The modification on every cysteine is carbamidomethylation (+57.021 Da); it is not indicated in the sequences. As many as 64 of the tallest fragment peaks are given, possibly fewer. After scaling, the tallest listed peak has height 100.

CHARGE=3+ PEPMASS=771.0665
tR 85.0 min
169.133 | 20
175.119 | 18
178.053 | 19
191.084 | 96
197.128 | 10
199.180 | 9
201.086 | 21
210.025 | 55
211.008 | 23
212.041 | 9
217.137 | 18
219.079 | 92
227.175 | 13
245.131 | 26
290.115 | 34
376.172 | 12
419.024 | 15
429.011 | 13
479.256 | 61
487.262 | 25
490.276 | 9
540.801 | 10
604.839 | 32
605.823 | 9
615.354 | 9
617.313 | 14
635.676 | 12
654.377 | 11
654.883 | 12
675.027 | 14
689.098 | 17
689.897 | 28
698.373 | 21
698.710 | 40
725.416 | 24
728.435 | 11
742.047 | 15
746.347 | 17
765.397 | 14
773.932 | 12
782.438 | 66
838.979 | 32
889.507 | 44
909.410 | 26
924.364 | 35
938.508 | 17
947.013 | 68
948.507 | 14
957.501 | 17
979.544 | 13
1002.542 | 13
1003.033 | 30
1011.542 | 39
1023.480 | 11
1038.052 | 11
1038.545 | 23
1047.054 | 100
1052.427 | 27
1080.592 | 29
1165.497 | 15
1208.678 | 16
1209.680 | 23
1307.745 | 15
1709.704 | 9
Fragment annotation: 175.119 y1, 191.084 a2, 201.086 internal AE, 219.079 b2, 290.115 b3, 487.262 y5, 490.276 y9++, 540.801 y10++, 604.839 y11++, 615.354 y6, 654.377 y12++, 654.883 y12++ iso1, 689.897 y13++, 698.373 y20+++, 698.710 y20+++ iso1, 725.416 y14++, 728.435 y7, 765.397 precursor-NH3+++, 773.932 y15-NH3++, 782.438 y15++, 838.979 y16++, 889.507 y17++, 938.508 y18-NH3++, 947.013 y18++, 979.544 y9, 1002.542 y19-H2O++, 1003.033 y19-NH3++, 1011.542 y19++, 1038.052 y20-H2O++, 1038.545 y20-NH3++, 1047.054 y20++, 1080.592 y10, 1208.678 y11, 1209.680 y11 iso1, 1307.745 y12
Possible peptides:
1) SMAEDTINAAVKTHNLKAGPSR - 99%
Modified residues: none; Molecular formula: C96H163N31O33S; Theoretical neutral mass: 2310.1750 Da; Mass error: +1.1 ppm; Matched intensity: 66%; Bonds covered: 16 of 21; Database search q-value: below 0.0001; Source protein: Glycerol-3-phosphate dehydrogenase, mitochondrial (GPD2, P43304); Location: 442-463; Organism: Homo sapiens; Order not fixed by the main ion series: S1-M2, H14-N15, A18-S21

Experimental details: Species in the dataset: Homo sapiens and Mus musculus. Digested with trypsin. Run on Q Exactive.